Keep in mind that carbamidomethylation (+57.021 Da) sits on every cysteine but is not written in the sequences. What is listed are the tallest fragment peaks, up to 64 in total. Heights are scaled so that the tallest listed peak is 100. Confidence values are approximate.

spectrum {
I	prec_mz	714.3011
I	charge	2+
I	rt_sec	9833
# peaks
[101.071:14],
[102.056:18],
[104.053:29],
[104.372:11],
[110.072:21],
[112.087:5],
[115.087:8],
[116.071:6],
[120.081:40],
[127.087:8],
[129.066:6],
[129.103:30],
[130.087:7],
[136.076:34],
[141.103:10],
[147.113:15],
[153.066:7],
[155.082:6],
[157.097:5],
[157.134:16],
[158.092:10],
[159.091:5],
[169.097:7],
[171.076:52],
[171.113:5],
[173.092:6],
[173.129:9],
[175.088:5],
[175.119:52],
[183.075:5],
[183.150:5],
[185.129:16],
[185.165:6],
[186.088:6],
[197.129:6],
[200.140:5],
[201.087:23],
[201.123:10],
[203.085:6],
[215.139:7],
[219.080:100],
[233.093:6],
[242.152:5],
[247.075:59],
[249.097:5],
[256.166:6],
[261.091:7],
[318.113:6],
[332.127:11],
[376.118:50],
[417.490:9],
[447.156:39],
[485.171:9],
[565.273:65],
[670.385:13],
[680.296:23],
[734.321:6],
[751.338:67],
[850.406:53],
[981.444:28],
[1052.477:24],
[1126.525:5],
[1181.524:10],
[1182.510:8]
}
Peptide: DMEAMVADGGFER
Estimated probability: 99%
Mods: none
Theoretical neutral mass: 1426.5857 Da
Protein match: Small ribosomal subunit protein uS2 (rpsB, Q7WJ94)
Protein's organism: Bordetella bronchiseptica
Neutral mass: 1426.588 Da
Matched peaks: 219.080 = a2 | 751.338 = y7 | 565.273 = y5 | 247.075 = b2 | 850.406 = y8 | 175.119 = y1 | 376.118 = b3 | 120.081 = imm(F) | 447.156 = b4 | 104.053 = imm(M) | 981.444 = y9 | 1052.477 = y10 | 680.296 = y6 | 201.087 = int. EA | 102.056 = imm(E) | 332.127 = int. MEA | 1181.524 = y11 | 158.092 = y1-17 | 261.091 = int. ME | 233.093 = int. ME-28 | 203.085 = int. AM | 173.092 = int. EA-28 | 112.087 = imm(R-17) | 171.113 = int. VA | 183.075 = int. EA-18

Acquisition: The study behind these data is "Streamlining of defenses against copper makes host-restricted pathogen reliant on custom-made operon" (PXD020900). Sample from Bordetella bronchiseptica. Sample conditions: material: cells; medium: Stainer-Scholte medium. The digest was prepared with trypsin. Measured on Q Exactive.